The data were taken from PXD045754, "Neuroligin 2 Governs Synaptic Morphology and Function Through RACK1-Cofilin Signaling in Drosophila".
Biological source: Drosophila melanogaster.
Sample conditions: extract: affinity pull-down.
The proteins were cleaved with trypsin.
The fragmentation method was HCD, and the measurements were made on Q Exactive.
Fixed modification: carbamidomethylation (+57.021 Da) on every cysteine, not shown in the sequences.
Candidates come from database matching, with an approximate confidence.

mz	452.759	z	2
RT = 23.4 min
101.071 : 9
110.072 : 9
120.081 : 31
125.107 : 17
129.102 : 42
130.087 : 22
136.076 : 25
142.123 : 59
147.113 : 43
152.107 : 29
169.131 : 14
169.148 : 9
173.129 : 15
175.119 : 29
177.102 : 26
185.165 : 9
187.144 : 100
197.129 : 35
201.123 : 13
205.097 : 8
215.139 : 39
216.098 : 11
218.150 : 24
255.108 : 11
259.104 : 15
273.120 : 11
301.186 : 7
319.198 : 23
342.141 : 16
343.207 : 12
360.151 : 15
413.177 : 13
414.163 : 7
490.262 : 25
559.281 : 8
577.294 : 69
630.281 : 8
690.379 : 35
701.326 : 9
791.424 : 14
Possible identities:
1) LTLSGNTAK - very strong, 99%
Modifications: none | Formula: C38H69N11O14 | Theoretical neutral mass: 903.5025 Da | Matched intensity: 61% | Bonds covered: 7 of 8 | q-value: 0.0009 | Source protein: Zinc finger MYND domain-containing protein 10 homolog (Zmynd10, Q9VU41) | Location: 313-321 | Protein's organism: Drosophila melanogaster | Precursor neutral mass: 903.503 Da | Residues whose order the peaks leave open: G5-N6
Fragment assignments:
101.071 : 9 n/a
110.072 : 9 n/a
120.081 : 31 n/a
125.107 : 17 n/a
129.102 : 42 y1-H2O
130.087 : 22 y1-NH3
136.076 : 25 n/a
142.123 : 59 n/a
147.113 : 43 y1
152.107 : 29 n/a
169.131 : 14 n/a
169.148 : 9 n/a
173.129 : 15 n/a
175.119 : 29 n/a
177.102 : 26 n/a
185.165 : 9 n/a
187.144 : 100 a2
197.129 : 35 b2-H2O
201.123 : 13 y2-NH3
205.097 : 8 n/a
215.139 : 39 b2
216.098 : 11 int(NT)
218.150 : 24 y2
255.108 : 11 int(GNT-H2O)
259.104 : 15 int(SGN)
273.120 : 11 int(GNT)
301.186 : 7 y3-H2O
319.198 : 23 y3
342.141 : 16 n/a
343.207 : 12 n/a
360.151 : 15 int(SGNT)
413.177 : 13 n/a
414.163 : 7 n/a
490.262 : 25 y5
559.281 : 8 y6-H2O
577.294 : 69 y6
630.281 : 8 n/a
690.379 : 35 y7
701.326 : 9 n/a
791.424 : 14 y8